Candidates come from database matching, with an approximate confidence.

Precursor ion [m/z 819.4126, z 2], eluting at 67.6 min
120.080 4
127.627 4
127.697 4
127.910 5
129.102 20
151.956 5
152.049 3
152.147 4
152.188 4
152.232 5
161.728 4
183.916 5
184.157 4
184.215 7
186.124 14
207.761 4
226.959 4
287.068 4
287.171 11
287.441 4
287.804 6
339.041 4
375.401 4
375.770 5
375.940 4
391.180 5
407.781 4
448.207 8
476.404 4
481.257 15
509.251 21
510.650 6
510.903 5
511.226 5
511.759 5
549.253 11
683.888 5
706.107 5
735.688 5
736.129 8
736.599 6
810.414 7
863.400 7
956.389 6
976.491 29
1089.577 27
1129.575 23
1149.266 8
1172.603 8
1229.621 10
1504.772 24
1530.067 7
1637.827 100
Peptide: [Gln->pyro-Glu]-QLFHPEQLITGKED (prob. 0.85); or [Gln->pyro-Glu]-QIFHPEQLITGKED (prob. 0.10)
The sequence fits with Ile and with Leu.
PTMs: cyclisation to pyroglutamate on the N-terminus | Molecular formula: C74H112N18O24 | Monoisotopic mass: 1636.8097 Da | Precursor mass error: +0.6 ppm | Explained intensity: 60% | Bond coverage: 7 of 13 | Neutral mass: 1636.811 Da
Peak annotations for the leading candidate:
120.080 4 imm. F
127.627 4 ?
127.697 4 ?
127.910 5 ?
129.102 20 ?
151.956 5 ?
152.049 3 ?
152.147 4 ?
152.188 4 ?
152.232 5 ?
161.728 4 ?
183.916 5 ?
184.157 4 ?
184.215 7 ?
186.124 14 ?
207.761 4 ?
226.959 4 ?
287.068 4 ?
287.171 11 internal TGK
287.441 4 ?
287.804 6 ?
339.041 4 ?
375.401 4 ?
375.770 5 ?
375.940 4 ?
391.180 5 y3
407.781 4 ?
448.207 8 y4
476.404 4 ?
481.257 15 a4
509.251 21 b4
510.650 6 ?
510.903 5 ?
511.226 5 ?
511.759 5 ?
549.253 11 y5
683.888 5 ?
706.107 5 ?
735.688 5 ?
736.129 8 ?
736.599 6 ?
810.414 7 precursor-H2O++
863.400 7 b7
956.389 6 ?
976.491 29 b8
1089.577 27 b9
1129.575 23 y10
1149.266 8 ?
1172.603 8 b10-H2O
1229.621 10 b11-H2O
1504.772 24 b13
1530.067 7 ?
1637.827 100 precursor

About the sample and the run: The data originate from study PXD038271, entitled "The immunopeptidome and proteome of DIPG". The sample analysed here came from Homo sapiens. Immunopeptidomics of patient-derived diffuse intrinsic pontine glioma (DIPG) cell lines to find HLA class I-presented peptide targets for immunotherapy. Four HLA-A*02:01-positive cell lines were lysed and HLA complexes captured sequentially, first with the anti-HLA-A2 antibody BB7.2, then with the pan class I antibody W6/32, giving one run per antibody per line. The analysis was done without digesting the sample with a protease.